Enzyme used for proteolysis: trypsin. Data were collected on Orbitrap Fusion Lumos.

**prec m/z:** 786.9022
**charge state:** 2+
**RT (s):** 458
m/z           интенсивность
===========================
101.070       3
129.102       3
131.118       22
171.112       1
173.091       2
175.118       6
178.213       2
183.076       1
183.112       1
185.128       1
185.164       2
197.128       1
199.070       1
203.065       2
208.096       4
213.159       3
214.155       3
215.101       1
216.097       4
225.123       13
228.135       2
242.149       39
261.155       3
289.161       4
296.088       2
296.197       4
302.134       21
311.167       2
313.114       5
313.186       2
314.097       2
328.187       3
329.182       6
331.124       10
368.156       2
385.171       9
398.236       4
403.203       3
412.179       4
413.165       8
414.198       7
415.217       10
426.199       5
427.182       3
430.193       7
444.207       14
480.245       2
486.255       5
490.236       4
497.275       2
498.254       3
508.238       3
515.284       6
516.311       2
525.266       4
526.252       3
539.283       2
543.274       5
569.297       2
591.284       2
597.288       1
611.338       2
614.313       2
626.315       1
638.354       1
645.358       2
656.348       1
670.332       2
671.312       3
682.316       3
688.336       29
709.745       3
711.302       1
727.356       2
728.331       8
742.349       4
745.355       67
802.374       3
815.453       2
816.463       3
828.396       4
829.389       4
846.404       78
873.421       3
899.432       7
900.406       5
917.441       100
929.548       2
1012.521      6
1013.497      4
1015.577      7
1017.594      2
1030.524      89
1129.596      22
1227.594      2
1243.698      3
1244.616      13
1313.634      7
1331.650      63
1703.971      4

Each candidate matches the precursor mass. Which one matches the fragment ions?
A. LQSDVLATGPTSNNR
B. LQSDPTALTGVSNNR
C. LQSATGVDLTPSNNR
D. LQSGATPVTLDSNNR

Answer: A
Totals of matched b and y ions: 17 for A, 10 for B, 9 for C and 8 for D.

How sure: very strong
Interpreted peaks:
imm(Q): 101.07
internal-AT: 173.09
y1: 175.12
internal-LA: 185.13
internal-VL-CO: 185.16
internal-SD: 203.07
internal-VL: 213.16
a2: 214.16
internal-DV: 215.10
internal-QS: 216.10
b2-NH3: 225.12
b2: 242.15
y2: 289.16
internal-SDV: 302.13
b3-H2O: 311.17
internal-QSD-H2O: 313.11
internal-DVL: 328.19
b3: 329.18
internal-QSD: 331.12
y3: 403.20
internal-SDVL: 415.22
b4-H2O: 426.20
b4-NH3: 427.18
internal-QSDV: 430.19
b4: 444.21
y4: 490.24
a5: 515.28
b5-H2O: 525.27
b5-NH3: 526.25
b5: 543.27
y5: 591.28
b6-H2O: 638.35
y6-NH3: 671.31
y6: 688.34
y7-NH3: 728.33
y7: 745.36
y8-H2O: 828.40
y8: 846.40
y9-H2O: 899.43
y9-NH3: 900.41
y9: 917.44
y10-H2O: 1012.52
y10-NH3: 1013.50
y10: 1030.52
y11: 1129.60
y12-NH3: 1227.59
y12: 1244.62
y13-H2O: 1313.63
y13: 1331.65